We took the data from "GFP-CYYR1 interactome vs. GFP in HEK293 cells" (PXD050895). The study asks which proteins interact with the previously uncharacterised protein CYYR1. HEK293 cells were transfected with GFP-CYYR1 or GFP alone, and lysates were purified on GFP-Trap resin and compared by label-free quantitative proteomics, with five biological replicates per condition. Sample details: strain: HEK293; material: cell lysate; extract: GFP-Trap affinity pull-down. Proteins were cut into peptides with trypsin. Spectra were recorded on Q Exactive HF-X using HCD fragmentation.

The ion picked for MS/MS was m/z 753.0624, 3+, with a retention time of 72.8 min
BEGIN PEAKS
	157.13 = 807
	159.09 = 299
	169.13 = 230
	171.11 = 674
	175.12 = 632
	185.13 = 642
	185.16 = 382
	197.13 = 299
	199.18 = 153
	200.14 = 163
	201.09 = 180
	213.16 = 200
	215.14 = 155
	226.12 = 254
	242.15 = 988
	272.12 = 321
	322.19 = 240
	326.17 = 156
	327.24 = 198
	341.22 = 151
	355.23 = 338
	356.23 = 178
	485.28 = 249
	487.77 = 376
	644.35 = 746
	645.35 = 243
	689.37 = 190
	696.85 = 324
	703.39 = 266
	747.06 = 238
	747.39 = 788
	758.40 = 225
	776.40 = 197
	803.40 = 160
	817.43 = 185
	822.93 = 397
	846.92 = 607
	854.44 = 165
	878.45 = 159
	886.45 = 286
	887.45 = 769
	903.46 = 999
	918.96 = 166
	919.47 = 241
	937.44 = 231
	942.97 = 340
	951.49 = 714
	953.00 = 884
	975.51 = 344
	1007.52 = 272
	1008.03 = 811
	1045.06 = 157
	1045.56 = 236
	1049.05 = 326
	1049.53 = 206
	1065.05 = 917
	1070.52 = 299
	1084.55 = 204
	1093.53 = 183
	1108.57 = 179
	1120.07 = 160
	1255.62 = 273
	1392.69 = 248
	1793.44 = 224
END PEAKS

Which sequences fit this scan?
#1 KNLQEEIDALESRVESIQR 99%

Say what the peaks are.
1065.05 (y18++), 1008.03 (y17++), 747.39 (prec-NH3+++), 887.45 (y15++), 644.35 (y11++), 951.49 (y16++), 175.12 (y1+), 822.93 (y14++), 487.77 (y8++), 942.97 (y16-NH3++), 226.12 (b2-NH3+), 485.28 (y4-H2O+), 747.06 (prec-H2O+++), 758.40 (y13++), 356.23 (b3+), 878.45 (y15-H2O++)

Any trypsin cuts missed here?
Missed cleavages: 2; C-terminal to K1 and R13.

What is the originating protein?
Prefoldin subunit 4 (PFDN4, Q9NQP4), residues 92 to 110.

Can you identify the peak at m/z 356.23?
m/z 356.23, ion b3+, the first 3 residues (KNL), charge 1+.